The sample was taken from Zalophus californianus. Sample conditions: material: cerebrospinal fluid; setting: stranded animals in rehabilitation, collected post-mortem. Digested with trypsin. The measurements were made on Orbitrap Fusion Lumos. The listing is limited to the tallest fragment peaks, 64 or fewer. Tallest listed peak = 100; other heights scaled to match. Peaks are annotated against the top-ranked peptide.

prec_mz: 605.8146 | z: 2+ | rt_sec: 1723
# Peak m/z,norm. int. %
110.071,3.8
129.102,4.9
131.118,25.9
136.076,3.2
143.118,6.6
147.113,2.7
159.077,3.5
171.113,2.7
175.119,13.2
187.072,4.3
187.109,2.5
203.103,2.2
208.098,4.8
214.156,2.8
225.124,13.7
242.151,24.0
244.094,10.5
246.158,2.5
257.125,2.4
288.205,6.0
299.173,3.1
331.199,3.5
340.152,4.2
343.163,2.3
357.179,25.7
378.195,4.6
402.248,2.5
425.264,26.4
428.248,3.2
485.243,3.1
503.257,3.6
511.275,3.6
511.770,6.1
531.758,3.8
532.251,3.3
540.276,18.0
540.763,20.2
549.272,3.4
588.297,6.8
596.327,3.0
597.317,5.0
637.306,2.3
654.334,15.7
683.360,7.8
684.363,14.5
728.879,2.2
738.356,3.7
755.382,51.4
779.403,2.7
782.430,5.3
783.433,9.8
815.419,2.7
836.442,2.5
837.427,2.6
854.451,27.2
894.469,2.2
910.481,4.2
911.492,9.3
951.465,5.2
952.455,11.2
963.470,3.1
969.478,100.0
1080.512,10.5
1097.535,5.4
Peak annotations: 175.12 -> y1+ +R, 288.21 -> y2+ +I, 425.26 -> y3+ +H, 654.33 -> y5+ +ND, 755.38 -> y6+ +T, 378.20 -> y6++, 854.45 -> y7+ +V, 969.48 -> y8+ +D, 485.24 -> y8++, 1097.54 -> y9+ +Q, 549.27 -> y9++, 242.15 -> b2+ +LQ, 357.18 -> b3+ +D, 637.31 -> y5-NH3+, 738.36 -> y6-NH3+, 836.44 -> y7-H2O+, 837.43 -> y7-NH3+, 951.47 -> y8-H2O+, 952.46 -> y8-NH3+, 1080.51 -> y9-NH3+, 540.76 -> y9-NH3++, 225.12 -> b2-NH3+, 340.15 -> b3-NH3+, 214.16 -> a2+, 244.09 -> internal QD, 343.16 -> internal QDV, 110.07 -> imm(H)
Proposed peptide: LQDVTNDHIR [99%]
Calculated mass: 1209.6102 Da | Matched intensity: 67% | Bond coverage: 8 of 9 | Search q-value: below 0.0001 | From protein: Flavin reductase (NADPH) (BLVRB, A0A6J2F408) | Residues: 125-134 | Precursor neutral mass: 1209.615 Da | Order not shown by the fragments: N6-D7
Another precursor seems to contribute: GLQQVSGHGGLR, charge 2, m/z 604.83; its peaks: 171.11 -> b2+, 299.17 -> b3+, 402.25 -> y4+, 596.33 -> y6+, 683.36 -> y7+, 782.43 -> y8+